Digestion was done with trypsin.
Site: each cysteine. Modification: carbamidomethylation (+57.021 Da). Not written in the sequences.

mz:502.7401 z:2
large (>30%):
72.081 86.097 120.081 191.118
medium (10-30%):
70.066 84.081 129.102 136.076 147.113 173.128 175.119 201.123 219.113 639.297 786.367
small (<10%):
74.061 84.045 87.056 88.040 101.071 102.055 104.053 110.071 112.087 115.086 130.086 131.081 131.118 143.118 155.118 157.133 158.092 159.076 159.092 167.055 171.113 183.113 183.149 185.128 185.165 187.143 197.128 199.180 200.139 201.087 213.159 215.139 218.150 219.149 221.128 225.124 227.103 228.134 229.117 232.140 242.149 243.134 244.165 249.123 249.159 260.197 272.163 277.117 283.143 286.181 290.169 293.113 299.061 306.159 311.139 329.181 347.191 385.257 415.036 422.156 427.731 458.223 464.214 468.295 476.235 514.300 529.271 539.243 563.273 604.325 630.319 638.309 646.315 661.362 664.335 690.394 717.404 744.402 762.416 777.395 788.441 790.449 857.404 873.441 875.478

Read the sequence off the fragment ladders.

Converting the precursor at m/z 502.7401 (2+) to neutral mass gives 1003.466 Da.

The y ions, taken from the C-terminus, build up from water plus a proton (19.018):
y1 147.113: +128.095 = K
y2 218.150: +71.037 = A
y3 347.191: +129.041 = E
y4 476.235: +129.044 = E
y5 639.297: +163.062 = Y
y6 786.367: +147.070 = F
y7 857.404: +71.037 = A
From the last y ion to the intact peptide (MH+): 147.07 = F

The spectrum matches FAFYEEAK, whose calculated mass is 1003.465 Da.

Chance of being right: 0.99
What each peak is:
* 84.045 = immonium E-H2O
* 84.081 = immonium K-NH3
* 102.055 = immonium E
* 120.081 = immonium F
* 129.102 = y1-H2O
* 130.086 = y1-NH3
* 136.076 = immonium Y
* 147.113 = y1
* 191.118 = a2
* 200.139 = y2-H2O
* 201.123 = y2-NH3
* 218.150 = y2
* 219.113 = b2
* 329.181 = y3-H2O
* 347.191 = y3
* 422.156 = internal YEE
* 458.223 = y4-H2O
* 476.235 = y4
* 639.297 = y5
* 786.367 = y6
* 857.404 = y7